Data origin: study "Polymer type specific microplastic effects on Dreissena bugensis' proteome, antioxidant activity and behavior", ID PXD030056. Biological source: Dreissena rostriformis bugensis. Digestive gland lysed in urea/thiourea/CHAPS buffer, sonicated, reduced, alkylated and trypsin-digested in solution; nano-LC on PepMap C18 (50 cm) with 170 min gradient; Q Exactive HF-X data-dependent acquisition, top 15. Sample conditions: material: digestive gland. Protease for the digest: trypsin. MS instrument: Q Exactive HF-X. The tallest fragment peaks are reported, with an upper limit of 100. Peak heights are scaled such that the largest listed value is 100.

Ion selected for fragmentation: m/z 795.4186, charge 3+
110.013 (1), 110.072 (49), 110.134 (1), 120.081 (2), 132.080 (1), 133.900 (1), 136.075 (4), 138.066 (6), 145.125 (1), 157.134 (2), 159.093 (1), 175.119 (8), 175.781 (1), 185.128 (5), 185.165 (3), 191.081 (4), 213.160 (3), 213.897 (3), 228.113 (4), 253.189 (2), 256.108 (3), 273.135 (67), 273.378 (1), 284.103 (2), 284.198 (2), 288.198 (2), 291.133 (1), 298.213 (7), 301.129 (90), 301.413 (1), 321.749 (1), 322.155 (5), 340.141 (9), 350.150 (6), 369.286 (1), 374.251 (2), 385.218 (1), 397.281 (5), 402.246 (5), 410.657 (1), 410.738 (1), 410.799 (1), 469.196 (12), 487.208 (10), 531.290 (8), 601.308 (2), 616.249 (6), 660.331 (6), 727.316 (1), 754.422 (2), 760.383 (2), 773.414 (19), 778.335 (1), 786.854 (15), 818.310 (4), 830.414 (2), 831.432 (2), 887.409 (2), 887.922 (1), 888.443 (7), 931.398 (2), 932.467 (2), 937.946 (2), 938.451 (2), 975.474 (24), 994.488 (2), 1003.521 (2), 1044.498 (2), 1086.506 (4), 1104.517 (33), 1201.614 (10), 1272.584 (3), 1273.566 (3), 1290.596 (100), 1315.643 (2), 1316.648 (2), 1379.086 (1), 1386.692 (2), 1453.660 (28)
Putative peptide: IAIVITDGQSANPTATAAEADKAR (strong, 90%)
Modified residues: none
Molecular formula: C100H170N30O37
Monoisotopic mass: 2383.2343 Da
Intensity explained: 8%
Backbone bonds with an ion: 10 of 23
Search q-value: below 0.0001
Order not shown by the fragments: I1-A2, T6-S10, A11-N12, P13-T14, A15-T16, A17-D21, K22-A23
Peaks accounted for: 157.134: a2; 175.119: y1; 185.128: b2; 298.213: b3; 369.286: a4; 374.251: y3; 397.281: b4; 601.308: y12^2; 831.432: y8; 937.946: y19^2; 938.451: y19^2 13C; 994.488: y20^2; 1003.521: y10; 1201.614: y12; 1386.692: y14